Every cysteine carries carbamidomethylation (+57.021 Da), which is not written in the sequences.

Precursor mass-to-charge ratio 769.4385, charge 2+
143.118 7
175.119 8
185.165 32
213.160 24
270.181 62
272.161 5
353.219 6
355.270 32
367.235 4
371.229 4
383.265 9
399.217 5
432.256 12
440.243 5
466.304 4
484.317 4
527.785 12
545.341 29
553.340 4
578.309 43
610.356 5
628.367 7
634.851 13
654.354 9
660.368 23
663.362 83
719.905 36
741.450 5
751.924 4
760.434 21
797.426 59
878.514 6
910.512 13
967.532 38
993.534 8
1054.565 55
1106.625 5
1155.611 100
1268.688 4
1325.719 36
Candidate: VLGITSGIHDLGSLR - high
Modifications: none; Elemental formula: C67H116N20O21; Bonds covered: 12 of 14; Neutral mass: 1536.862 Da; Order not fixed by the main ion series: G12-L14
Peak labels: 175.119 = y1, 185.165 = a2, 213.160 = b2, 270.181 = b3, 272.161 = internal GIT, 355.270 = a4, 371.229 = internal LGSL, 383.265 = b4, 399.217 = y7 2+, 432.256 = y4, 466.304 = b5-H2O, 484.317 = b5, 527.785 = y10 2+, 545.341 = y5, 553.340 = b6-H2O, 578.309 = y11 2+, 610.356 = b7-H2O, 628.367 = b7, 634.851 = y12 2+, 654.354 = y13-H2O 2+, 660.368 = y6, 663.362 = y13 2+, 719.905 = y14 2+, 741.450 = b8, 760.434 = precursor-H2O 2+, 797.426 = y7, 878.514 = b9, 910.512 = y8, 967.532 = y9, 993.534 = b10, 1054.565 = y10, 1106.625 = b11, 1155.611 = y11, 1268.688 = y12, 1325.719 = y13

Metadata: Experimental condition: run type: standard. Peptide fragmentation: HCD. The sample consists of synthetic peptides.